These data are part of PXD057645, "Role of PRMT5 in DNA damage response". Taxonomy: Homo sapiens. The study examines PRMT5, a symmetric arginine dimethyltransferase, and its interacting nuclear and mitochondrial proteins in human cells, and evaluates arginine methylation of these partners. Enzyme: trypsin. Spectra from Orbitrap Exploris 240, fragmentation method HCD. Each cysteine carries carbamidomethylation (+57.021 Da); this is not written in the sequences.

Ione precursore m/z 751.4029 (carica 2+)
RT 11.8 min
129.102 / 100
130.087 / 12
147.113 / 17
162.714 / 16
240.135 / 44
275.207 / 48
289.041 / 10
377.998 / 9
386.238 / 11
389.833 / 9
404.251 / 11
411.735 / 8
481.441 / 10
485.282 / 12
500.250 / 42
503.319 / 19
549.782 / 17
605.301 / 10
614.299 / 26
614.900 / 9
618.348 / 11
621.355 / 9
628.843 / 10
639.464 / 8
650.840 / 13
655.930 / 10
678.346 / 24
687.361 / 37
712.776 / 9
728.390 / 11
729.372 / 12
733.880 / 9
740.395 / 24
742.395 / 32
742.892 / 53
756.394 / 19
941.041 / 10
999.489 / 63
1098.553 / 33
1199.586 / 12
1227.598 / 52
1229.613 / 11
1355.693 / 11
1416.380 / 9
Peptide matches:
  RAKEAAEQDVEKK (confidence 0.99)
Mods: none
Chemical formula: C62H108N20O23
Monoisotopic mass: 1500.7896 Da
Mass error: +1.1 ppm
Explained intensity: 69%
Source protein: Large ribosomal subunit protein eL13 (RPL13, P26373)
Residues: 198-210
Taxon: Homo sapiens
Precursor neutral mass: 1500.791 Da
Order not fixed by the main ion series: R1-E4, A5-E7
Fragment assignments:
* 129.10 = y1-H2O
* 999.49 = b9
* 742.89 = parent-NH3²⁺
* 1227.60 = b11
* 275.21 = y2
* 500.25 = b9²⁺
* 1098.55 = b10
* 742.40 = parent-H2O²⁺
* 614.30 = b11²⁺
* 678.35 = b12²⁺
* 503.32 = y4
* 756.39 = b7
* 147.11 = y1
* 549.78 = b10²⁺
* 485.28 = b4
* 729.37 = y6-NH3
* 130.09 = y1-NH3
* 728.39 = y6-H2O
* 1355.69 = b12
* 618.35 = y5
* 404.25 = y3
* 386.24 = y3-H2O
* 605.30 = b11-H2O²⁺